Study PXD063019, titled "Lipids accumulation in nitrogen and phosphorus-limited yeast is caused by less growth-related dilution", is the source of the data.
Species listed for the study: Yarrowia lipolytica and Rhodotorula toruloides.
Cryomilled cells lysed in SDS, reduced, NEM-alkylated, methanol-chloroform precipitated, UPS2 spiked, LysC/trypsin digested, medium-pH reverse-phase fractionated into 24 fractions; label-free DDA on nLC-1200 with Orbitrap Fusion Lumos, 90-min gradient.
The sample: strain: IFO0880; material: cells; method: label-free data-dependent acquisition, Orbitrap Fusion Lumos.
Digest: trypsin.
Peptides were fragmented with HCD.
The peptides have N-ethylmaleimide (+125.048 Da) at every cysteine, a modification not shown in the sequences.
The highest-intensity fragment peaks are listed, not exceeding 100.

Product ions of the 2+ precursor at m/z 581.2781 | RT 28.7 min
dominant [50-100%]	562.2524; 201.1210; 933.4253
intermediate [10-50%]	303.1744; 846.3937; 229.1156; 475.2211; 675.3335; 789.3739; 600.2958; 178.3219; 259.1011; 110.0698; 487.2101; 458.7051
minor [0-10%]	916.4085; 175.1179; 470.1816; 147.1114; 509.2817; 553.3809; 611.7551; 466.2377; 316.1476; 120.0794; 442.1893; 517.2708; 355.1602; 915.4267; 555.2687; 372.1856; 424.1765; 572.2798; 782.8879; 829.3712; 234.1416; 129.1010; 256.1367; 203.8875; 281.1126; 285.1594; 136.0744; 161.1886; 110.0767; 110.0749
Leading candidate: DLSGNISGDQR
ID confidence: secure
Other possibilities: none found
Calculated mass: 1160.5422 Da; Mass error: -0.5 ppm; Matched intensity: 80%; Cleavages seen: 8 of 10; Neutral mass: 1160.542 Da; Termini: one end was not made by the enzyme; Order not fixed by the main ion series: D1-L2, G8-D9
Peak identities: 175.1179 -> y1, 201.1210 -> a2, 229.1156 -> b2, 259.1011 -> SGN internal, 303.1744 -> y2, 316.1476 -> b3, 355.1602 -> b4-H2O, 372.1856 -> LSGN internal, 458.7051 -> y9-NH3(2+), 470.1816 -> b5-NH3, 475.2211 -> y4, 487.2101 -> b5, 562.2524 -> y5, 600.2958 -> b6, 675.3335 -> y6, 789.3739 -> y7, 829.3712 -> y8-NH3, 846.3937 -> y8, 915.4267 -> y9-H2O, 916.4085 -> y9-NH3, 933.4253 -> y9